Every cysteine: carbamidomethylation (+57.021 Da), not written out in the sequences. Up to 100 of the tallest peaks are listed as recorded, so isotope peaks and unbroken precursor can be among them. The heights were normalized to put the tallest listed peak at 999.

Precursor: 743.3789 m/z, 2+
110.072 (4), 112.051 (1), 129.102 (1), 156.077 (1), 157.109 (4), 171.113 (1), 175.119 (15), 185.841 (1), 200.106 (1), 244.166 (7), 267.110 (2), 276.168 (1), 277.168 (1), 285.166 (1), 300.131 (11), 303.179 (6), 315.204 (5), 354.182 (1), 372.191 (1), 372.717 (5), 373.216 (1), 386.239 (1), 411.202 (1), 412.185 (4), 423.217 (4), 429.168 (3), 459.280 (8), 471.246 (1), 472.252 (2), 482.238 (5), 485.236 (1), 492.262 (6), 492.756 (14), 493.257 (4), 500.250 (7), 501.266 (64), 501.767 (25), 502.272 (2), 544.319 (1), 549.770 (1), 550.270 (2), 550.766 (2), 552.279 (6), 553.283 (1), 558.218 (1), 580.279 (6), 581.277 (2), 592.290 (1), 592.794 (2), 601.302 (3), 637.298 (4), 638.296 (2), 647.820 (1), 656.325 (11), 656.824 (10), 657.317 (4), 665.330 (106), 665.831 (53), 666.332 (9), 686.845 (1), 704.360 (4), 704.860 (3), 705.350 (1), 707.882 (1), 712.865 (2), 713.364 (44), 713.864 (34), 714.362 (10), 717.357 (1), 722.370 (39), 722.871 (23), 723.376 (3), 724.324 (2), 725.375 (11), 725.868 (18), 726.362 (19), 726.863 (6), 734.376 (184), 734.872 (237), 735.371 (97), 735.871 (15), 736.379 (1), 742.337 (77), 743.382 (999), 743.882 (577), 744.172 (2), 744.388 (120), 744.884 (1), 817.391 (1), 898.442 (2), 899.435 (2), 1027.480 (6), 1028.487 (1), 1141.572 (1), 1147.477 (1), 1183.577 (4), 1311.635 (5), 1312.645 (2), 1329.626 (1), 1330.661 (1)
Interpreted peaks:
y1+ +R: 175.119
y2+ +Q: 303.179
y3+ +R: 459.280
y7++: 501.266
b2+ +AV: 171.113
b5+ +QAD: 485.236
b8+ +QER: 898.442
b9+ +E: 1027.480
b10+ +R: 1183.577
b10++: 592.290
b11+ +Q: 1311.635
b11++: 656.325
y1-H2O+: 157.109
y2-H2O+: 285.166
y7-H2O++: 492.262
y7-NH3++: 492.756
y8-H2O++: 549.770
y8-NH3++: 550.270
b7-H2O+: 724.324
p-H2O++: 734.376
p-NH3++: 734.872
p++: 743.382
y7-NH3++ isotope: 493.257
y7++ isotope: 501.767
y7++ 2nd isotope: 502.272
b10++ isotope: 592.794
b11++ isotope: 656.824
p-NH3++ isotope: 735.371
p-NH3++ 2nd isotope: 735.871
p-NH3++ 3rd isotope: 736.379
p++ isotope: 743.882
p++ 2nd isotope: 744.388
p++ 3rd isotope: 744.884
b9+ isotope: 1028.487
b11+ isotope: 1312.645
Call: AVQADQERERQR
Posterior probability: 0.90
Calculated mass: 1484.7444 Da
Mass error: -0.8 ppm
Intensity explained: 81%
Observed mass: 1484.743 Da
Stretches of unproven order: A1-V2, Q3-D5, Q6-R8

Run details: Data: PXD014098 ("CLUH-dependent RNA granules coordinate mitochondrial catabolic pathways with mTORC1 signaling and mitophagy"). This one is from Mus musculus. Recorded for this sample: material: primary hepatocytes; genotype: liver-specific Cluh knockout. Proteins were subjected to digestion with trypsin. Fragmentation: HCD; instrument: Q Exactive.